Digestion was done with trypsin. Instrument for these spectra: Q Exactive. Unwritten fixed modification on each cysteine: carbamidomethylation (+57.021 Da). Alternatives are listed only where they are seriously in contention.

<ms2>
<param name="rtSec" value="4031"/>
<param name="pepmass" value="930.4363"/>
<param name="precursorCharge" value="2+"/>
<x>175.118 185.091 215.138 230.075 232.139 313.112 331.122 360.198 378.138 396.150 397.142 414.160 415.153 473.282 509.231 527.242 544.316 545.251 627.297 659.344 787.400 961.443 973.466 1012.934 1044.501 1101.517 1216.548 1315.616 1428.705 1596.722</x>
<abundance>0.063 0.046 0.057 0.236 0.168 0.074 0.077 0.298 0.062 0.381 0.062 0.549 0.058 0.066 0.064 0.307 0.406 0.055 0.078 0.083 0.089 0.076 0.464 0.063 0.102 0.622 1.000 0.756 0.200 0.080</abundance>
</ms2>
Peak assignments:
175.118  y1
232.139  y2
360.198  y3
473.282  y4
544.316  y5
659.344  y6
787.400  y7
973.466  y9
1044.501  y10
1101.517  y11
1216.548  y12
1315.616  y13
1428.705  y14
230.075  b2
331.122  b3
545.251  b5
313.112  b3-H2O
414.160  b4-H2O
527.242  b5-H2O
627.297  b6-NH3
215.138  internal-TL
Ranked matches: {"DNTTLVDGAGEQDAIQGR": "99%"}
Mods: none; Calculated mass: 1858.8657 Da; Precursor mass error: -4.1 ppm; Bonds covered: 15 of 17; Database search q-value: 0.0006; Observed mass: 1858.858 Da